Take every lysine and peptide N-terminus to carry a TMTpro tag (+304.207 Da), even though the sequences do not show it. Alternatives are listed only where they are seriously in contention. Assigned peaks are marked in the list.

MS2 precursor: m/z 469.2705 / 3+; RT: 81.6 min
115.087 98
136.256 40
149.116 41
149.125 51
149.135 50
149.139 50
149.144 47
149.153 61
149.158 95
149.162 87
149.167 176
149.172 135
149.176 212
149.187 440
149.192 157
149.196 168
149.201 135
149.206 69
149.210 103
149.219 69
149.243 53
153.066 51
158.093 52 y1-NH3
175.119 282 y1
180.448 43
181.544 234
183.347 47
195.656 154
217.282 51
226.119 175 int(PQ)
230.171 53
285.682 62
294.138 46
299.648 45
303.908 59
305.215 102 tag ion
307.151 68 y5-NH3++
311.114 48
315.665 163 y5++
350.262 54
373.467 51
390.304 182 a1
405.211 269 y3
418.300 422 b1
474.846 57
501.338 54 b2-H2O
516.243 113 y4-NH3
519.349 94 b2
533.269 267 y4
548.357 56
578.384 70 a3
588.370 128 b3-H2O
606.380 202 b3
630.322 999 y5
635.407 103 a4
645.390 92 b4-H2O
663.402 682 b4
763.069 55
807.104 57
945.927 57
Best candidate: ITSGIPQTER
Probability correct: 0.99
Molecular formula: C54[13C]7H105N15[15N]2O20
Precursor mass error: -0.0 ppm
Measured neutral mass: 1404.790 Da
Order not fixed by the main ion series: T8-E9

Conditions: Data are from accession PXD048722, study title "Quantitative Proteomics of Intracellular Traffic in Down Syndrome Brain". Species sampled: Mus musculus. Sample details: strain: Ts65Dn x B6C3F1 offspring; material: cerebral cortex synaptic fraction; extract: Triton-insoluble synaptic fraction. Digested with trypsin. MS instrument: Orbitrap Fusion.